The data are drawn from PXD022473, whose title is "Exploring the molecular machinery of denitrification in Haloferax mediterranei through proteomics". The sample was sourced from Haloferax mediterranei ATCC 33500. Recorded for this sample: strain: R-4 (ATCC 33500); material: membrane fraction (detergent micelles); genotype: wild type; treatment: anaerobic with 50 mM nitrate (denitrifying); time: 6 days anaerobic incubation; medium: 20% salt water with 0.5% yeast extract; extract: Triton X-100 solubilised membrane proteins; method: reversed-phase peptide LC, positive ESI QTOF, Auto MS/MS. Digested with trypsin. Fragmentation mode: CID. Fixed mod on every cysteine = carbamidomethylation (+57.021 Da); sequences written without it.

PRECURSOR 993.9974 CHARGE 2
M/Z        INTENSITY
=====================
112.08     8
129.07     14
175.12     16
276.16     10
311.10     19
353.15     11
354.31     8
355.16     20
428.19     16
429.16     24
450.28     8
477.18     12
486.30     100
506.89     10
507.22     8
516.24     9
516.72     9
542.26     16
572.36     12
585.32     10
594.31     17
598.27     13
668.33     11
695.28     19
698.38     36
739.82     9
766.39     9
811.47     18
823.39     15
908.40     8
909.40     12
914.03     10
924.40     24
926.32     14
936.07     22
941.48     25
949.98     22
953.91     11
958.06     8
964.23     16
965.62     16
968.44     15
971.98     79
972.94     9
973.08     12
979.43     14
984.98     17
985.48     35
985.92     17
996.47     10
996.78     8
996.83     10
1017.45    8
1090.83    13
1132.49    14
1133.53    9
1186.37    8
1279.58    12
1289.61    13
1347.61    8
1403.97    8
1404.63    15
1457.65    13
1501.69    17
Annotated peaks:
276.16  y2 +TR
486.30  y4 +PI
698.38  y6 +PD
811.47  y7 +I
1347.61  y12
823.39  y15++ +QVA
1289.61  b12
1501.69  b14 +PD
984.98  precursor-H2O++
985.48  precursor-NH3++
Proposed sequence: IVEQVAANPTDIPDPITR and a calcium ion in place of two protons (+37.947 Da), position not fixed by the fragments
Chance of being right: 35%
Measured neutral mass: 1985.980 Da